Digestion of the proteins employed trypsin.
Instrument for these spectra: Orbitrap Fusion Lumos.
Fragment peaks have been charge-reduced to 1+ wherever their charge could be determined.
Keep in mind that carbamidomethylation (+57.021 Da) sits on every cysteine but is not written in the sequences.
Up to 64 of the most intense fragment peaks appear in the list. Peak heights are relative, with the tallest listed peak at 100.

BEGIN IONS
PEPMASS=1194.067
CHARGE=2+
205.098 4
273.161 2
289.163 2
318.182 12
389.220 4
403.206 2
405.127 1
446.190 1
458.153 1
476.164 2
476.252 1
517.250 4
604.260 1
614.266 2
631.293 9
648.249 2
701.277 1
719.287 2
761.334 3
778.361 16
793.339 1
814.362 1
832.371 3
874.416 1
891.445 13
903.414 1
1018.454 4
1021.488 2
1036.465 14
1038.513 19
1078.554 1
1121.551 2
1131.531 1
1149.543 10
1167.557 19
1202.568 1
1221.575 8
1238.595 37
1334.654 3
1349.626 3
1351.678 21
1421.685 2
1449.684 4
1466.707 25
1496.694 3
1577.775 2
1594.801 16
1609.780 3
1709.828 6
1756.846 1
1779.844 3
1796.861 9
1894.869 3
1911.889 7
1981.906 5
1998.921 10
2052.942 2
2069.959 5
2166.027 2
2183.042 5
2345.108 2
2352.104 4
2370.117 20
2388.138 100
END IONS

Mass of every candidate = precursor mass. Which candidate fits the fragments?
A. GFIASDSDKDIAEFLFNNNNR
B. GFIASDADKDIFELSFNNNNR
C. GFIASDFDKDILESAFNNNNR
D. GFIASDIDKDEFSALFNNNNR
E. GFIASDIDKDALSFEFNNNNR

A

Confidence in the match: confident
What each peak is: b2 (205.098); y2 (289.163); b3 (318.182); b4 (389.220); y3 (403.206); int(SDSD) (405.127); int(DSDK) (446.190); b5 (476.252); y4 (517.250); y5-NH3 (614.266); y5 (631.293); y6-NH3 (761.334); y6 (778.361); b8 (793.339); y7-NH3 (874.416); y7 (891.445); b10-H2O (1018.454); y8-NH3 (1021.488); b10 (1036.465); y8 (1038.513); a11 (1121.551); b11-H2O (1131.531); b11 (1149.543); y9 (1167.557); b12-H2O (1202.568); y10-NH3 (1221.575); y10 (1238.595); y11-NH3 (1334.654); b13 (1349.626); y11 (1351.678); y12-NH3 (1449.684); y12 (1466.707); b14 (1496.694); y13-NH3 (1577.775); y13 (1594.801); b15 (1609.780); y14 (1709.828); b16 (1756.846); y15-NH3 (1779.844); y15 (1796.861); y16-NH3 (1894.869); y16 (1911.889); y17-NH3 (1981.906); y17 (1998.921); y18-NH3 (2052.942); y18 (2069.959); y19-NH3 (2166.027); y19 (2183.042)